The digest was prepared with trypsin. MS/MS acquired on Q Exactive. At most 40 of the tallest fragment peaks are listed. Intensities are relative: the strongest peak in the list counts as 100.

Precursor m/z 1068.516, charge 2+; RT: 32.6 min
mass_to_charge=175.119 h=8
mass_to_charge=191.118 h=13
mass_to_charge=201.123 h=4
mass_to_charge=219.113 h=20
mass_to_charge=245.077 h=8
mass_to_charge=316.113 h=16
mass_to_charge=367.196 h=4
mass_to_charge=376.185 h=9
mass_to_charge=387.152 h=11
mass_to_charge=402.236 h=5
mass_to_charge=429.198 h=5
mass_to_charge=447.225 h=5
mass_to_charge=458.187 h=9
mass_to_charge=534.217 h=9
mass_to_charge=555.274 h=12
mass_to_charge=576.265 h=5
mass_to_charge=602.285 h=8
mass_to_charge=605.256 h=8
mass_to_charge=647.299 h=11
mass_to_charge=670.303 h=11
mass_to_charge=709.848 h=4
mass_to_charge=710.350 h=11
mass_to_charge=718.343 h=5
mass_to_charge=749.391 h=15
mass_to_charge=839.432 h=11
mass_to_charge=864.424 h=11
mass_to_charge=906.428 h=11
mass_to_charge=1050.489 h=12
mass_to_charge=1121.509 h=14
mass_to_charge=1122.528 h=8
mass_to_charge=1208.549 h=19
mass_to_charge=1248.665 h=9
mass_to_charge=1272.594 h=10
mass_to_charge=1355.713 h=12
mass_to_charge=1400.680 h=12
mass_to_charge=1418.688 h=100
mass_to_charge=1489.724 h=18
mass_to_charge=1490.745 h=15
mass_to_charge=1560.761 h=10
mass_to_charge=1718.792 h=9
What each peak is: 191.118 is a2, 201.123 is internal-LS, 219.113 is b2, 245.077 is internal-DE, 316.113 is internal-DEA, 367.196 is y3, 376.185 is internal-FLD, 387.152 is internal-DEAA, 429.198 is internal-LDEA, 447.225 is b4, 555.274 is y5, 576.265 is b5, 647.299 is b6, 709.848 is y14^2, 718.343 is b7, 906.428 is y8, 1050.489 is y10, 1121.509 is y11, 1208.549 is y12, 1400.680 is y14-18, 1418.688 is y14, 1489.724 is y15, 1560.761 is y16
Candidates, best first:
1) AFLDEAAPLSAGSHAE[+14.0157]STGYK - 0.85
Modified residues: methylation on E16; Explained intensity: 66%; Cleavages seen: 11 of 20; Residues whose order the peaks leave open: A1-F2, L3-D4, P8-L9, G12-S13, H14-E16, S17-T18, G19-K21